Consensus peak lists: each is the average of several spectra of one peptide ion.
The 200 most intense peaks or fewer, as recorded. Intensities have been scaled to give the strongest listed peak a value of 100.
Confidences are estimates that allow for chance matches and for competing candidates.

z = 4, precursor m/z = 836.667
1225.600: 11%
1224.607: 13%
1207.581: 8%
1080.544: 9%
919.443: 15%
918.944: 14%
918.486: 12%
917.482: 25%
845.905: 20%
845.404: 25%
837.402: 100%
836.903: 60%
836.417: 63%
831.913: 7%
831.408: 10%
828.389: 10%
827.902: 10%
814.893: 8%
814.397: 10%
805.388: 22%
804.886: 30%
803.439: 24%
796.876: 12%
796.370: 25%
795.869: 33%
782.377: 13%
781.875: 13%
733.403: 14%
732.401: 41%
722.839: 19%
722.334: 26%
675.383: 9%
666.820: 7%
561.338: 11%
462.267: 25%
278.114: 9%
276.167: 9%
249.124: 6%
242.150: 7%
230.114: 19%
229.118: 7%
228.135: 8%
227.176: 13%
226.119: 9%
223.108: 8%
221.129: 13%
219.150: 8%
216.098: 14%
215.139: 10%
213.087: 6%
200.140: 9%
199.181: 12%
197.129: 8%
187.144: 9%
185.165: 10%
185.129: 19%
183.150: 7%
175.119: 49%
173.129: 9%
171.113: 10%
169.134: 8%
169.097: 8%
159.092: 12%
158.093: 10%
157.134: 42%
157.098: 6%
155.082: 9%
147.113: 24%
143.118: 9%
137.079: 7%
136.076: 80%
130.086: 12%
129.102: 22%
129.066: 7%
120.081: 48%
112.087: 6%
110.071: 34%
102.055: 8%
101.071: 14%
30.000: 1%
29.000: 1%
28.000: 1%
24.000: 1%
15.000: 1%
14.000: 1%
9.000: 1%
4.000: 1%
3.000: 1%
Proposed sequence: ALPGSPTHISTDHQGQFVFVGSYNAGNVSVTR
Estimated probability: 0.90
Next best: none
Modified residues: none
Molecular formula: C147H223N43O47
Calculated mass: 3342.6382 Da
Intensity explained: 42%
Protein: 6-phosphogluconolactonase (pgl, P52697)
Organism: Escherichia coli
Residues the ladder does not order: A1-L2, P3-Q16, F17-V20, G21-S22, S29-V30
Fragment assignments: 101.071 = imm(Q); 110.071 = imm(H); 112.087 = imm(R-NH3); 120.081 = imm(F); 129.066 = AG internal; 129.102 = VG-CO internal; 136.076 = imm(Y); 137.079 = imm(Y) iso1; 155.082 = PG internal; 157.098 = VG internal; 157.134 = a2; 158.093 = y1-NH3; 175.119 = y1; 185.129 = b2; 276.167 = y2; 278.114 = YN internal; 462.267 = y4; 561.338 = y5; 675.383 = y6; 732.401 = y7; 733.403 = y7 iso1; 803.439 = y8; 814.397 = b16++; 814.893 = b16++ iso1; 917.482 = y9; 918.486 = y9 iso1; 1080.544 = y10; 1207.581 = y12-NH3; 1224.607 = y12; 1225.600 = y12 iso1

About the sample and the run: Taxon: Escherichia coli. The fragments were produced by HCD.